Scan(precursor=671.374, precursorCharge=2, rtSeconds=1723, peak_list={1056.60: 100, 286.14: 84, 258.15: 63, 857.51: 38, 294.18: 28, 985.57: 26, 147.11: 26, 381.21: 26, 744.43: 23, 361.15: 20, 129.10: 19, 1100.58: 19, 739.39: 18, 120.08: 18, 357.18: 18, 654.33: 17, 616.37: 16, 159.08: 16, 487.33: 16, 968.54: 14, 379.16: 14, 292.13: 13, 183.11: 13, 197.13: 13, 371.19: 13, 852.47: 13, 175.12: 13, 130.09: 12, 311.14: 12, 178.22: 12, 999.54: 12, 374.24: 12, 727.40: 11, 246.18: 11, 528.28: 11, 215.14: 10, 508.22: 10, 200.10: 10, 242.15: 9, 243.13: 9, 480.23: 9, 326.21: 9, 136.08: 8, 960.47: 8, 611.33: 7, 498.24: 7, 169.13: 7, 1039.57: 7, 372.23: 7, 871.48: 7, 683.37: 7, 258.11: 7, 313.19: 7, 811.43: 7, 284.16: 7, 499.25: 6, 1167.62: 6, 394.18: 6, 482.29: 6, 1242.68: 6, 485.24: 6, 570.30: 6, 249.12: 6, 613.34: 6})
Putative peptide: VE(cam)AQLQELQVK (likely, 80%); alternatively (cam)-VEAQLQELQVK (unlikely, 10%)
The site of the modification is ambiguous.
Protein: Myosin-9 (MYH9, P35579); Position in protein: 1250-1260; Organism: Homo sapiens; Observed mass: 1340.733 Da
Assignments under the best match:
1056.60: y9
286.14: b2
258.15: a2
857.51: y7
985.57: y8
147.11: y1
744.43: y6
129.10: y1-H2O
357.18: b3
616.37: y5
487.33: y4
968.54: y8-NH3
371.19: internal LQE
130.09: y1-NH3
374.24: y3
727.40: y6-NH3
246.18: y2
215.14: internal EL-CO
200.10: internal AQ
242.15: internal QL
243.13: internal EL
1039.57: y9-NH3
258.11: internal E(cam)A
313.19: internal AQL
499.25: internal E(cam)AQL
1242.68: y10
485.24: b4

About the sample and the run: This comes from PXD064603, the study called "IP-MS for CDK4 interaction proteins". Sample species: Homo sapiens. Sample conditions: strain: HEK-293T; material: cells; genotype: Flag empty vector; treatment: anti-Flag immunoprecipitation; time: 48 h after transfection; extract: Flag M2-agarose pull-down, SDS-PAGE. The protein sample was treated with trypsin for digestion. Mass spectrometer Orbitrap Fusion Lumos, fragmentation HCD.